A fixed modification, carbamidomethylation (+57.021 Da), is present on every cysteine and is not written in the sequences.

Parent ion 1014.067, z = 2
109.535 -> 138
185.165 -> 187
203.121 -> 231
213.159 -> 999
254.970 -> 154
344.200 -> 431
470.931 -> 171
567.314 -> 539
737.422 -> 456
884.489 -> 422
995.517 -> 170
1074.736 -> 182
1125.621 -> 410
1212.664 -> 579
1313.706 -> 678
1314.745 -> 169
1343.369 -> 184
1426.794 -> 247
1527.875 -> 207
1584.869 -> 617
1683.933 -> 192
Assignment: LVMVGTLTSLQFGIYGSLK (0.99)
Modified residues: none
Chemical formula: C94H155N21O26S
Calculated monoisotopic mass: 2026.1173 Da
Bonds covered: 10 of 18
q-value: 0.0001
Protein: Mitochondrial phosphate carrier protein (MIR1, P23641)
Order not fixed by the main ion series: L1-V2, G5-T6, L10-Q11, G13-I14, Y15-K19
Fragment ions:
b2+	213.16
y12+	1313.71
y15+	1584.87
y11+	1212.66
y5+	567.31
y7+	737.42
b3+	344.20
y8+	884.49
y10+	1125.62
y13+	1426.79
y16+	1683.93
a2+	185.17
y9-NH3+	995.52

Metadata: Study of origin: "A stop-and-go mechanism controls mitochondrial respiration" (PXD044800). The sample is from Saccharomyces cerevisiae. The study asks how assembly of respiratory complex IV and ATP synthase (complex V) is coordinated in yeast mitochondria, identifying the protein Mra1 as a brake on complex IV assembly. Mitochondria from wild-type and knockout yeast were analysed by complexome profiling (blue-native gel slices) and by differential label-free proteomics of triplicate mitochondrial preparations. Sample details: material: mitochondria. Proteins were subjected to digestion with trypsin. Instrument | Orbitrap Exploris 480.